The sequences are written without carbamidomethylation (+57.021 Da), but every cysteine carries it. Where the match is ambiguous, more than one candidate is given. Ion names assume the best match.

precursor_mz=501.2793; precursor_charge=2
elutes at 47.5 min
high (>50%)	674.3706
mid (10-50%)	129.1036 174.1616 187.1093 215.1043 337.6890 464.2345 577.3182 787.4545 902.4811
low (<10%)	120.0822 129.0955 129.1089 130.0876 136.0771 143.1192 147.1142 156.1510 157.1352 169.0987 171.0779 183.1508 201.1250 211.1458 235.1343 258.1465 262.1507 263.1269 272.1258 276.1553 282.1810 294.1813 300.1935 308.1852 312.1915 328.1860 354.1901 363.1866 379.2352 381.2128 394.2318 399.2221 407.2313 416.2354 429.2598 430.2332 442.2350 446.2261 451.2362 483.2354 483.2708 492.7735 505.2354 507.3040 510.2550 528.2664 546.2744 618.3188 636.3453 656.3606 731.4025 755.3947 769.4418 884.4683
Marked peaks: 147.11 (y1); 276.16 (y2); 363.19 (y3); 464.23 (y4); 577.32 (y5); 674.37 (y6); 337.69 (y6²⁺); 787.45 (y7); 394.23 (y7²⁺); 902.48 (y8); 215.10 (b2); 328.19 (b3); 129.10 (y1-H2O); 130.09 (y1-NH3); 258.15 (y2-H2O); 446.23 (y4-H2O); 656.36 (y6-H2O); 769.44 (y7-H2O); 884.47 (y8-H2O); 407.23 (b4-H2O); 187.11 (a2); 300.19 (a3); 183.15 (internal-LP-CO); 211.15 (internal-LP); 294.18 (internal-PIT-H2O); 312.19 (internal-PIT); 399.22 (internal-PITS); 528.27 (internal-PITSE)
First choice: VDLPITSEK, 99%
Chemical formula: C44H76N10O16
Calculated monoisotopic mass: 1000.5441 Da
Protein match: Secreted aspartic protease 5 (SAP5, P43094)
Protein positions: 261-269
Taxon: Candida albicans
Precursor neutral mass: 1000.544 Da
Residues whose order the peaks leave open: none

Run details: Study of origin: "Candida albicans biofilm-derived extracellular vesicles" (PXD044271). The sample material stems from Candida albicans. Enzyme used for proteolysis: trypsin. Analysis was carried out on Q Exactive HF.